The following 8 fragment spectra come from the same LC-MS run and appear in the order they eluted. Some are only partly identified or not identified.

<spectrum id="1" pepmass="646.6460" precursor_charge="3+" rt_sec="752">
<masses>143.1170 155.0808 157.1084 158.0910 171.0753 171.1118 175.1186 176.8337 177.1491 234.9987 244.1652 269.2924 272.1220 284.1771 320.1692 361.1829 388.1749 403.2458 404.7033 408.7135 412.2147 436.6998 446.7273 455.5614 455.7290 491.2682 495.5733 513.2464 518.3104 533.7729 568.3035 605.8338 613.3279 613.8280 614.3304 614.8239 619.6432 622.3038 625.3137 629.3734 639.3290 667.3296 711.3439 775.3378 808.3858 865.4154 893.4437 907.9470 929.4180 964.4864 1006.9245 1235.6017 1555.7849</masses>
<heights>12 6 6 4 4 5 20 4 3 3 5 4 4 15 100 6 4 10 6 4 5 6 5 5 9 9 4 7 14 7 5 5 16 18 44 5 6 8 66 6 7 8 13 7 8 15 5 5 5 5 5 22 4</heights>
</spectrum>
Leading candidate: RGPRGDP[Oxidation]GTVGPP[Oxidation]GPM[Oxidation]GER, 30%; or RGPRGDP[Oxidation]GTVGPP[Oxidation]GP[Oxidation]MGER, 10%
These differ only in where the modification sits.
Annotation for the first candidate: y1-H2O 157.11, y1-NH3 158.09, y1 175.12, internal P[Oxidation]GT 272.12, b6^2 320.17, y3 361.18, y7^2 388.17, y8-CH4SO^2 404.70, y8^2 436.70, b9-H2O^2 446.73, b9^2 455.73, b11^2 533.77, b6-NH3 622.30, prec-CH4SO^3 625.31, b6 639.33, b14^2 667.33, y7-CH4SO 711.34, y7 775.34, y9-CH4SO 865.42, y9 929.42, y10-CH4SO 964.49, y13-CH4SO 1235.60

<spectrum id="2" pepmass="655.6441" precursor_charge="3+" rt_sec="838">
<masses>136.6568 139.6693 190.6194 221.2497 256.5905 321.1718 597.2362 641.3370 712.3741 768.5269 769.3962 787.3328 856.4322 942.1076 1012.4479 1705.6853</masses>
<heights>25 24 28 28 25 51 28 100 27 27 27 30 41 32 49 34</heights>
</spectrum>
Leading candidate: NGDRGETGPAGPSGAP[Oxidation]GPAGAR, 35%
Annotation: y7^2 321.17, y7 641.34, y8 712.37, y9 769.40, b8 787.33, y10 856.43, b11 1012.45

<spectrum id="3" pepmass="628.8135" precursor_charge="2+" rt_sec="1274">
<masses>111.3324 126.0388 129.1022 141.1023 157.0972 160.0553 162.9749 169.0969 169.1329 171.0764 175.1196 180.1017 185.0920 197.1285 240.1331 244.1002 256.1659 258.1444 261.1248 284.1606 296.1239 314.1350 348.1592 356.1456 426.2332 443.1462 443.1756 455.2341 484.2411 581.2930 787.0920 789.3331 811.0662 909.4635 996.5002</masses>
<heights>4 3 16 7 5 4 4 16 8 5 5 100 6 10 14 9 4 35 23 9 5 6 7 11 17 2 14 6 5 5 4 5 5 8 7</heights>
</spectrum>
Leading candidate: LM[Oxidation]SPEEKPAPAA, 80%
Annotation: b2-CH4SO 197.13, y3-H2O 240.13, y3 258.14, b2 261.12, b3-CH4SO 284.16, internal SPE-H2O 296.12, internal SPE 314.14, b3 348.16, internal PEE 356.15, y5 426.23, internal SPEE 443.18, y9^2 455.23, internal PEEK 484.24, internal PEEKP 581.29, y9 909.46, y10 996.50

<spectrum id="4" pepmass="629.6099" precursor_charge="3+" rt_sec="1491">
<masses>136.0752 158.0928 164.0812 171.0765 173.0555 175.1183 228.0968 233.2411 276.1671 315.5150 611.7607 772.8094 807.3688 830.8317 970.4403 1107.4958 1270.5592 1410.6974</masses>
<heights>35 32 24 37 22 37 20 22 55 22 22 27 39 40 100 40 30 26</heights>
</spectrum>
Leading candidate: VKN[Deamidated]GGC[Carbamidomethyl]YHYC[Carbamidomethyl]LEETR, 90%
PTMs: deamidation on N3, carbamidomethylation on C6 and carbamidomethylation on C10 | Source protein: Vitamin K-dependent protein C (Proc, P31394)
Annotation: Y immonium 136.08, y1-NH3 158.09, internal N[Deamidated]G 173.06, y1 175.12, y2 276.17, y12^2 772.81, y6 807.37, y7 970.44, y8 1107.50, y9 1270.56

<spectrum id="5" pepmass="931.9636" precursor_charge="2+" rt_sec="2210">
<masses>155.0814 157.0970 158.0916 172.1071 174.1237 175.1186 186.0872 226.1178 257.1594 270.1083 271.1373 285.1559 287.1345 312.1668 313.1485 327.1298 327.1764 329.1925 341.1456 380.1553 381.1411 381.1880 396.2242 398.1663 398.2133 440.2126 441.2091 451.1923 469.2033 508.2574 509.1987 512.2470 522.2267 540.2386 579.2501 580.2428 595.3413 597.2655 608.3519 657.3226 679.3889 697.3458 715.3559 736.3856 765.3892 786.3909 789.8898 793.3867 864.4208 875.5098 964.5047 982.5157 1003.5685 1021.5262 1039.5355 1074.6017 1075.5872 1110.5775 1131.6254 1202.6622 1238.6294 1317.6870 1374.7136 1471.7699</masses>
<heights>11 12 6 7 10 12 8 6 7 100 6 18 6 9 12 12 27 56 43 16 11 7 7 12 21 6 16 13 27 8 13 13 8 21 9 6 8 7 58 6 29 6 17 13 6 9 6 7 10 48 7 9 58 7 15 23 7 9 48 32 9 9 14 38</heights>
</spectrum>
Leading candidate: VGQPGDAGAAGPVAP[Oxidation]LC[Carbamidomethyl]PGR, 70%
Annotation: b2 157.10, y1-NH3 158.09, y1 175.12, a3 257.16, b3 285.16, y3-NH3 312.17, y3 329.19, y6 715.36, y7 786.39, y17^2 789.89, y9 982.52, y10 1039.54, y11 1110.58, y13 1238.63, b16 1374.71

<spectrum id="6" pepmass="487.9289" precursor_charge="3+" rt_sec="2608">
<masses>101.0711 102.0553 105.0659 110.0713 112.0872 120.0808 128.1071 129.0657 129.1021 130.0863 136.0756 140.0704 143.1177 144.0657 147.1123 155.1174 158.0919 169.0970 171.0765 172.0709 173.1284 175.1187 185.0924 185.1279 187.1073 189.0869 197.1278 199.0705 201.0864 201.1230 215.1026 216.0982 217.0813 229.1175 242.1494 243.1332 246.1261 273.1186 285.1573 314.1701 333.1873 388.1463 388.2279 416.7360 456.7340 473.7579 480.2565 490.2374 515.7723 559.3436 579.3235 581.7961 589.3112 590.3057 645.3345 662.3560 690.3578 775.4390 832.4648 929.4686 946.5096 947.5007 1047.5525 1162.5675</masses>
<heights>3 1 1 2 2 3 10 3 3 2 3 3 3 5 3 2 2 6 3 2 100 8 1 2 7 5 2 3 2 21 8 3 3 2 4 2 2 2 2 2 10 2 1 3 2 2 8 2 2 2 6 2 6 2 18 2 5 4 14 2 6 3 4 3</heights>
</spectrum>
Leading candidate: SIVDTNGIMVVGTR, 75%
Annotation: R-NH3 immonium 112.09, y1-NH3 158.09, internal NG 172.07, a2 173.13, y1 175.12, internal VD-CO 187.11, internal DT-CO 189.09, internal DT-H2O 199.07, b2 201.12, internal VD 215.10, internal TN 216.10, internal DT 217.08, internal TNG 273.12, y3 333.19, internal DTNG 388.15, y7^2 388.23, y8^2 416.74, y9^2 473.76, y10-NH3^2 515.77, y11^2 581.80, y6-NH3 645.33, y6 662.36, y7 775.44, y8 832.46, y9-NH3 929.47, y9 946.51, y10 1047.55, y11 1162.57

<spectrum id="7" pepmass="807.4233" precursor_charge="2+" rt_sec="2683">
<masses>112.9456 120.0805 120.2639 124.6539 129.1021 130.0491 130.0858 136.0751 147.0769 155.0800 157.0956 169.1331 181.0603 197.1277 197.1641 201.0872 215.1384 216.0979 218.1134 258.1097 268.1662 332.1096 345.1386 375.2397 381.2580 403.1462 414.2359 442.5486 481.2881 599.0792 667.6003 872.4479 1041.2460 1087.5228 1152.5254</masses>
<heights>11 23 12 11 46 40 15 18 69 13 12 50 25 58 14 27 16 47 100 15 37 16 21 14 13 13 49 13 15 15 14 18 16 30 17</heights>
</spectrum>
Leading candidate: SQESDEAIKVIPVAQ, 90%
PTMs: none | Source protein: Osteopontin (Spp1, P08721)
Annotation: y1-NH3 130.05, y1 147.08, internal PV-CO 169.13, internal PV 197.13, y2-NH3 201.09, b2 216.10, y2 218.11, internal QE 258.11, internal PVA 268.17, internal ESD 332.11, b3 345.14, internal SDEA 403.15, y4 414.24, b10 1087.52

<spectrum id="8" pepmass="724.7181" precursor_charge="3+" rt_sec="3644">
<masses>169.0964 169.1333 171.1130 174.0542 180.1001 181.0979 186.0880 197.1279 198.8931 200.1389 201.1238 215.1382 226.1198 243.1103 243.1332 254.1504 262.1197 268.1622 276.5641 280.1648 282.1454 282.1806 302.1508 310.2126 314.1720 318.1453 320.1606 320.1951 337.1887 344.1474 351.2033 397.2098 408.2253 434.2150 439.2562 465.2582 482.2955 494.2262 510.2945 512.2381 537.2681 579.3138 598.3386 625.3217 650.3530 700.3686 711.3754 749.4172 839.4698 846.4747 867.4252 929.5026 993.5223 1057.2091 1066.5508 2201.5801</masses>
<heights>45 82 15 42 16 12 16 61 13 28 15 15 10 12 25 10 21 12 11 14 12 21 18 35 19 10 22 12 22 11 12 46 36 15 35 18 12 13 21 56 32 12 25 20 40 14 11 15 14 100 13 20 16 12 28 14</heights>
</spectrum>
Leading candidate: AKPALDDLGQGLM[Oxidation]PVLEAW[Trp->Kynurenin]K, 90%
PTMs: oxidation on M13 and oxidation to kynurenine on W19 | Source protein: Apolipoprotein A-I (Apoa1, P04639)
Annotation: y2^2 169.10, b2 200.14, internal GQG 243.11, b3-NH3 280.16, internal PAL 282.18, internal PVL 310.21, internal LEA 314.17, y2-NH3 320.16, y2 337.19, internal LDD 344.15, b4-NH3 351.20, internal PALD 397.21, y3 408.23, internal PVLE 439.26, internal PVLEA 510.29, internal PALDD 512.24, y4 537.27, b6-NH3 579.31, internal PALDDL 625.32, y5 650.35, internal PVLEAW[Trp->Kynurenin] 700.37, b7 711.38, y6 749.42, y7 846.47, y8 993.52, b11 1066.55

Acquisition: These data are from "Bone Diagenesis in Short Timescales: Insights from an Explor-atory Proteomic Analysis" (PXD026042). The origin of the sample is Rattus rattus. The protease here was trypsin. Recorded on Q Exactive HF.